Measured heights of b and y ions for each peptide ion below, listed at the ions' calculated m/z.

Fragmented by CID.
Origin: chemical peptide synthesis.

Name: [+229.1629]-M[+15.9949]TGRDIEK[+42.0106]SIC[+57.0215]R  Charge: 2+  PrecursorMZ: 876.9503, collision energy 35
(335.150 3) [y2]; (377.206 6) [b1]; (448.234 5) [y3]; (460.247 2) [b6++]
(474.253 2) [y7++]; (478.253 2) [b2]; (524.768 1) [b7++]; (531.766 2) [y8++]
(535.266 22) [y4]; (609.817 4) [y9++]; (638.327 27) [y10++]; (653.337 3) [b9++]
(688.851 32) [y11++]; (691.376 14) [b4]; (705.371 100) [y5]; (709.879 13) [b10++]
(789.895 15) [b11++]; (806.403 50) [b5]; (834.414 10) [y6]; (919.487 4) [b6]
(947.498 94) [y7]; (1048.529 47) [b7]; (1062.525 35) [y8]; (1218.626 7) [y9]
(1275.647 3) [y10]; (1305.667 3) [b9]; (1376.695 10) [y11]; (1418.751 4) [b10]
(1578.782 5) [b11]

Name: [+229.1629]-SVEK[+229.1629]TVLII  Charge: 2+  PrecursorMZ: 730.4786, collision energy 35
(317.202 2) [b1]; (416.271 2) [b2]; (451.789 2) [b4++]; (457.338 2) [y4]
(502.313 14) [b5++]; (545.313 7) [b3]; (551.847 60) [b6++]; (572.381 1) [y8++]
(608.389 100) [b7++]; (664.931 72) [b8++]; (902.571 1) [b4]; (915.644 4) [y6]
(1003.619 1) [b5]; (1044.687 2) [y7]; (1102.687 3) [b6]; (1143.755 1) [y8]
(1215.771 2) [b7]

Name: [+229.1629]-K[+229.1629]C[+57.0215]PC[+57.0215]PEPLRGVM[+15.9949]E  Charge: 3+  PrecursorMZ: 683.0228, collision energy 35
(294.218 8) [b1++]; (295.096 6) [y2]; (360.689 12) [y6++]; (374.233 26) [b2++]
(394.164 2) [y3]; (422.759 5) [b3++]; (451.186 3) [y4]; (473.737 1) [y8++]
(502.775 48) [b4++]; (522.263 2) [y9++]; (551.301 13) [b5++]; (587.428 12) [b1]
(602.278 17) [y10++]; (607.287 5) [y5]; (615.822 100) [b6++]; (650.805 42) [y11++]
(664.349 9) [b7++]; (720.371 20) [y6]; (730.820 2) [y12++]; (747.459 6) [b2]
(798.941 5) [b9++]; (817.424 32) [y7]; (827.452 1) [b10++]; (844.512 2) [b3]
(876.986 19) [b11++]; (946.466 61) [y8]; (950.504 5) [b12++]; (1004.542 4) [b4]
(1043.519 31) [y9]; (1101.595 1) [b5]; (1203.550 2) [y10]; (1230.638 3) [b6]
(1300.602 6) [y11]

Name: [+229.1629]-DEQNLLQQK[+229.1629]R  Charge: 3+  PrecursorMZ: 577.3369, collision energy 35
(175.119 3) [y1]; (345.197 13) [b1]; (394.751 3) [y4++]; (451.293 3) [y5++]
(474.240 11) [b2]; (507.835 4) [y6++]; (564.856 3) [y7++]; (602.298 7) [b3]
(628.885 20) [y8++]; (660.435 1) [y3]; (693.407 24) [y9++]; (716.341 25) [b4]
(778.446 31) [b9++]; (788.494 100) [y4]; (829.425 17) [b5]; (901.578 3) [y5]
(942.509 7) [b6]; (1070.568 3) [b7]

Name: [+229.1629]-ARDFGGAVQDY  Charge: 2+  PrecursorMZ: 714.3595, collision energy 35
(425.167 1) [y3]; (452.746 2) [b7++]; (502.280 5) [b8++]; (566.309 18) [b9++]
(572.335 13) [b3]; (623.823 100) [b10++]; (856.384 5) [y8]; (904.484 4) [b7]
(1003.552 8) [b8]; (1131.611 2) [b9]

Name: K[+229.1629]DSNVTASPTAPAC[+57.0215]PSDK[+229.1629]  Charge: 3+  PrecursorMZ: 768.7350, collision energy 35
(376.276 5) [y1]; (418.213 4) [y5++]; (437.745 1) [b6++]; (473.292 7) [b2]
(491.303 2) [y2]; (502.258 35) [y7++]; (516.780 14) [b8++]; (537.776 11) [y8++]
(560.324 2) [b3]; (565.306 3) [b9++]; (578.335 2) [y3]; (588.300 2) [y9++]
(615.830 7) [b10++]; (636.826 69) [y10++]; (651.349 61) [b11++]; (674.367 4) [b4]
(675.387 37) [y4]; (680.342 25) [y11++]; (699.875 4) [b12++]; (715.861 7) [y12++]
(735.393 11) [b13++]; (773.435 3) [b5]; (815.409 21) [b14++]; (835.418 10) [y5]
(874.483 4) [b6]; (906.455 3) [y6]; (907.451 2) [b16++]; (916.456 2) [y16++]
(945.520 15) [b7]; (964.965 2) [b17++]; (1003.508 100) [y7]; (1032.552 34) [b8]
(1074.545 7) [y8]; (1175.593 2) [y9]; (1230.653 3) [b10]; (1272.646 13) [y10]
(1301.690 10) [b11]; (1359.678 2) [y11]

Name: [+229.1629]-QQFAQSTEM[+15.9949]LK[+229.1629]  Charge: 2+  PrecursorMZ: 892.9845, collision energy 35
(376.276 50) [y1]; (486.287 50) [b2]; (633.356 100) [b3]; (704.393 50) [b4]
(832.451 100) [b5]; (953.518 50) [y6]; (1149.574 50) [b8]

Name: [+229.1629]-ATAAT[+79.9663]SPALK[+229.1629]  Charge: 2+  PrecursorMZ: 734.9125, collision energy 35
(301.207 7) [b1]; (376.276 29) [y1]; (402.255 8) [b2]; (473.292 13) [b3]
(489.360 10) [y2]; (498.770 1) [y7++]; (544.329 17) [b4]; (560.397 7) [y3]
(657.450 69) [y4]; (725.343 3) [b5]; (744.482 100) [y5]; (812.375 4) [b6]
(909.428 3) [b7]; (925.496 3) [y6]; (980.465 4) [b8]; (996.533 8) [y7]
(1067.570 3) [y8]; (1093.549 13) [b9]; (1168.618 5) [y9]

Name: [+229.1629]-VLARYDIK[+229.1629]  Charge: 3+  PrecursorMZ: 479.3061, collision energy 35
(329.239 5) [b1]; (335.234 21) [b4++]; (376.276 30) [y1]; (416.766 4) [b5++]
(442.323 7) [b2]; (462.279 1) [y5++]; (474.279 100) [b6++]; (489.360 61) [y2]
(497.798 3) [y6++]; (513.360 8) [b3]; (530.821 9) [b7++]; (554.340 13) [y7++]
(604.387 18) [y3]; (767.450 8) [y4]

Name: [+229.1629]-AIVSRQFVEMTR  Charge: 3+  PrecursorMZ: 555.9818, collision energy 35
(175.119 8) [y1]; (268.628 2) [y4++]; (276.167 2) [y2]; (301.207 8) [b1]
(378.750 22) [b5++]; (407.207 24) [y3]; (414.291 15) [b2]; (442.779 8) [b6++]
(455.726 1) [y7++]; (513.360 26) [b3]; (516.314 22) [b7++]; (533.777 3) [y8++]
(536.250 23) [y4]; (565.848 14) [b8++]; (577.293 100) [y9++]; (600.392 34) [b4]
(626.827 6) [y10++]; (630.369 87) [b9++]; (635.318 19) [y5]; (683.369 15) [y11++]
(695.889 34) [b10++]; (746.413 34) [b11++]; (756.493 45) [b5]; (782.387 18) [y6]
(910.445 15) [y7]

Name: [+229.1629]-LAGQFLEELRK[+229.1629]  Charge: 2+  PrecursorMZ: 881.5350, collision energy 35
(343.254 33) [b1]; (376.276 51) [y1]; (414.291 26) [b2]; (471.313 15) [b3]
(532.377 8) [y2]; (582.353 3) [y7++]; (599.371 35) [b4]; (645.461 100) [y3]
(646.382 37) [y8++]; (674.893 7) [y9++]; (693.901 30) [b10++]; (710.411 25) [y10++]
(746.440 32) [b5]; (774.503 49) [y4]; (859.524 57) [b6]; (903.546 18) [y5]
(988.567 52) [b7]; (1016.630 26) [y6]; (1117.609 64) [b8]; (1163.699 28) [y7]
(1230.693 13) [b9]; (1291.757 8) [y8]; (1348.779 34) [y9]; (1386.794 22) [b10]
(1419.816 46) [y10]